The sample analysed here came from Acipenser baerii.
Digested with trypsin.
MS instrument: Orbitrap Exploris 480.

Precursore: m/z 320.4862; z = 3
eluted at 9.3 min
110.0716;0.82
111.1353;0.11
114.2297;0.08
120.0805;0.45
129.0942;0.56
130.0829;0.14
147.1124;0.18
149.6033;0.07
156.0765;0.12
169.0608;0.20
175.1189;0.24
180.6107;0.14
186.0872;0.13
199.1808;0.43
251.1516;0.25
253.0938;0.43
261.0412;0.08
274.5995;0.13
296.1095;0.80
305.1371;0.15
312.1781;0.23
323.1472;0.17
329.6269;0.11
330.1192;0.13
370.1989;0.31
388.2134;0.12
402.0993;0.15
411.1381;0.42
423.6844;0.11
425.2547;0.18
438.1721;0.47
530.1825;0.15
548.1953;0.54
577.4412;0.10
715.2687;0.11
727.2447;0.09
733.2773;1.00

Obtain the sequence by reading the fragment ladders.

Since the precursor at m/z 320.4862 has charge 3+, its neutral mass is 958.437 Da.

y ladder from the C-terminus, baseline water + proton = 19.018:
y1 147.1124: +128.0946 = K
y2 296.1095: +148.9971 = C(+45.99)
y3 411.1381: +115.0286 = a gap consistent with D
y4 548.1953: +137.0572 = H
y6 733.2773: +185.0820 = a gap that could be A + N, or G + Q
Remainder from the last y ion to MH+: 226.17 = a gap consistent with L/I + L/I

The steps fix <gap 226.17><gap 185.0820>H<gap 115.0286>C[Methylthio]K, where a mass stands for residues that they leave open.

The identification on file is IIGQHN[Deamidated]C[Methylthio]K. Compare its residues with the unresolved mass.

II weighs 226.168, for the gap of 226.17.
GQ weighs 185.080, for the gap of 185.0820.
N[Deamidated] weighs 115.027, for the gap of 115.0286.
The whole peptide comes to 958.436 Da, against 958.437 measured.

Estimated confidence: 99%
Annotation: y1 at 147.1124; y2 at 296.1095; y3 at 411.1381; y4 at 548.1953; y4++ at 274.5995; y6 at 733.2773; y7++ at 423.6844; y4-H2O at 530.1825; y5-NH3++ at 330.1192; a2 at 199.1808; GQ internal at 186.0872; HN[Deamidated] internal at 253.0938; GQH internal at 323.1472; GQHN[Deamidated] internal at 438.1721; immonium H at 110.0716